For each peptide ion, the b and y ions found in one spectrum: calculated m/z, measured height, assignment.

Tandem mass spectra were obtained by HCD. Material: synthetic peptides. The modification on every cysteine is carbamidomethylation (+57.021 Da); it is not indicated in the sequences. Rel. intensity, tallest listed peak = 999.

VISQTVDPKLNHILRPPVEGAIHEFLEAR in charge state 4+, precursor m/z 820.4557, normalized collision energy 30
1564.812 64 = y14
1326.224 48 = y23^2+
1268.711 259 = y22^2+
1156.137 107 = y20^2+
1142.595 55 = y10
1133.139 43 = b21^2+
1099.595 180 = y19^2+
1042.574 106 = y18^2+
1022.888 376 = y27^3+
1014.537 33 = y8
974.044 120 = y17^2+
951.191 205 = y25^3+
917.508 296 = y24^3+
917.502 296 = y16^2+
901.453 156 = y7
884.485 111 = y23^3+
860.960 53 = y15^2+
846.143 999 = y22^3+
840.446 72 = b8
813.792 47 = y21^3+
782.910 52 = y14^2+
771.094 46 = y20^3+
764.394 231 = y6
743.393 72 = b7
635.351 233 = y5
488.283 47 = y4
451.230 272 = y7^2+
300.192 55 = b3
246.156 242 = y2
213.160 310 = b2
175.119 158 = y1

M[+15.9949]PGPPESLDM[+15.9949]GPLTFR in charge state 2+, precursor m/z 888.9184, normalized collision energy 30
1532.741 63 = y14
1475.720 275 = y13
1378.667 403 = y12
1152.572 152 = y10
1065.540 149 = y9
952.456 173 = y8
837.429 266 = y7
815.401 223 = y15^2+
766.874 232 = y14^2+
738.364 999 = y13^2+
690.393 255 = y6
689.837 167 = y12^2+
633.372 48 = y5
423.235 43 = y3
399.170 58 = b4
322.187 60 = y2
302.117 174 = b3
245.095 351 = b2
175.119 307 = y1

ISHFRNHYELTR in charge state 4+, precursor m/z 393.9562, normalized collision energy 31
932.458 27 = y7
686.847 34 = y10^2+
681.357 323 = y5
618.318 999 = y9^2+
592.783 65 = b9^2+
544.783 136 = y8^2+
518.293 592 = y4
487.244 651 = y11^3+
458.234 483 = y10^3+
446.730 59 = b7^2+
409.711 87 = y6^2+
389.251 336 = y3
341.182 48 = y5^2+
276.167 118 = y2
201.123 38 = b2
175.119 256 = y1

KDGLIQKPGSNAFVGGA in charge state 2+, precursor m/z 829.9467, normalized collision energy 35
1356.727 67 = b13
1209.659 143 = b12
1138.621 79 = b11
1132.575 59 = y12
1024.579 54 = b10
1004.516 174 = y11
937.547 52 = b9
876.421 451 = y10
783.472 684 = b7
728.401 63 = b14^2+
678.867 344 = b13^2+
655.377 696 = b6
605.333 449 = b12^2+
569.814 227 = b11^2+
527.319 911 = b5
512.793 45 = b10^2+
450.235 66 = y5
414.235 566 = b4
303.166 315 = y4
301.151 199 = b3
244.129 999 = b2
204.098 451 = y3
147.076 392 = y2

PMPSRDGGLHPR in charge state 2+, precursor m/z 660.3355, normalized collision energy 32
1091.570 82 = y10
1048.499 750 = b10
911.440 155 = b9
751.385 310 = y7
684.313 844 = b6
636.358 999 = y6
611.809 137 = y11^2+
569.286 173 = b5
546.289 838 = y10^2+
524.753 103 = b10^2+
409.231 122 = y3
272.172 627 = y2
229.101 323 = b2
175.119 384 = y1